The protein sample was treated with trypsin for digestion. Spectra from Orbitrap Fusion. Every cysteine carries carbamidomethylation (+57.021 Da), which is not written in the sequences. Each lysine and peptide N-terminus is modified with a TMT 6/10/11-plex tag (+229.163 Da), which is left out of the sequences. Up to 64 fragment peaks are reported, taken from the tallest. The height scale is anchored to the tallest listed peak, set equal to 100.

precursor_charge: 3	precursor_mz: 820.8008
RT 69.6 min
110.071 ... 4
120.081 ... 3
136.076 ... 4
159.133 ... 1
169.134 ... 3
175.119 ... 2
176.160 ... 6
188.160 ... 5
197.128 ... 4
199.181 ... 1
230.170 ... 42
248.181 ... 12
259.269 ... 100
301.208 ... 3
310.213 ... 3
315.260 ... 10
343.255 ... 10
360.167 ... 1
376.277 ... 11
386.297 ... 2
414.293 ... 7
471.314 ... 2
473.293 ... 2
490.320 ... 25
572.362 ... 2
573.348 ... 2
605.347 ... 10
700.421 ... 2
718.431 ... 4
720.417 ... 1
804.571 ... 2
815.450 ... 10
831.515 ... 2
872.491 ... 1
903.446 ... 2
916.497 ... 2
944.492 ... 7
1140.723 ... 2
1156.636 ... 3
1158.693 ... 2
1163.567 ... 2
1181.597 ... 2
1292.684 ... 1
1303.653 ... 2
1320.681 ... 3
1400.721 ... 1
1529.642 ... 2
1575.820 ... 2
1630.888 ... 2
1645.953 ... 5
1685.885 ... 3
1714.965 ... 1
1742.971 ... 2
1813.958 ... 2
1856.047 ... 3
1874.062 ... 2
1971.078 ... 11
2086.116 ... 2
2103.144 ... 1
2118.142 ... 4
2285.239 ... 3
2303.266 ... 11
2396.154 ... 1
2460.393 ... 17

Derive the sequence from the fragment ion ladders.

The precursor, m/z 820.8008 with charge state 3+, has neutral mass 2459.381 Da.

Here is the y series, read from the C-terminus and starting from water plus a proton (19.018):
y1 376.277: +357.259 = K(+229.16)
y2 490.320: +114.043 = N
y3 605.347: +115.027 = perhaps D
y4 718.431: +113.084 = L/I
y5 831.515: +113.084 = L/I
y ion 1140.723: +309.208 = unidentified residues
y ion 1645.953: +505.230 = unidentified residues
y ion 2118.142: +472.189 = unidentified residues
End of the y ladder to MH+: 342.25 = L/I with the terminal +229.16

Start at 1.007 (a proton) and follow the b series from the N-terminus:
b1 343.255: +342.248 = L/I with the terminal +229.16
b2 414.293: +71.038 = A
b3 471.314: +57.021 = G
b4 572.362: +101.048 = T
b5 700.421: +128.059 = Q
b6 815.450: +115.029 = D
b7 944.492: +129.042 = E
b ion 1320.681: +376.189 = unidentified residues
b ion 1742.971: +422.290 = unidentified residues
b ion 1856.047: +113.076 = L/I
b ion 1971.078: +115.031 = perhaps D
Gap between the last b ion and the whole peptide (MH+, less water): 471.30 = possibly K(+229.16) + N (order not shown)

The steps fix LAGTQDE<gap 376.189><gap 309.208>LL<gap 115.031>NK, where a mass stands for residues that they leave open. Any L could be I.

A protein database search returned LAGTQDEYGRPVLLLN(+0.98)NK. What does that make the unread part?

Gap 376.189 -> YGR (376.186)
Gap 309.208 -> PVL (309.205)
Gap 115.031 -> N(+0.98) (115.027)
Whole peptide: calculated 2459.379 Da, measured 2459.381.

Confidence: almost certain
Marked peaks:
230.170 → intact tag
490.320 → y2+
2460.393 → p+
1971.078 → b16+
376.277 → y1+
815.450 → b6+
343.255 → b1+
605.347 → y3+
315.260 → a1+
414.293 → b2+
944.492 → b7+
1645.953 → y12+
136.076 → imm(Y)
2118.142 → y17+
718.431 → y4+
1856.047 → b15+
310.213 → int. PVL
1320.681 → b10+
1303.653 → b10-NH3+
471.314 → b3+
831.515 → y5+
700.421 → b5+
1140.723 → y8+
473.293 → y2-NH3+
386.297 → a2+
916.497 → a7+
1742.971 → b14+
572.362 → b4+
1292.684 → a10+
1714.965 → a14+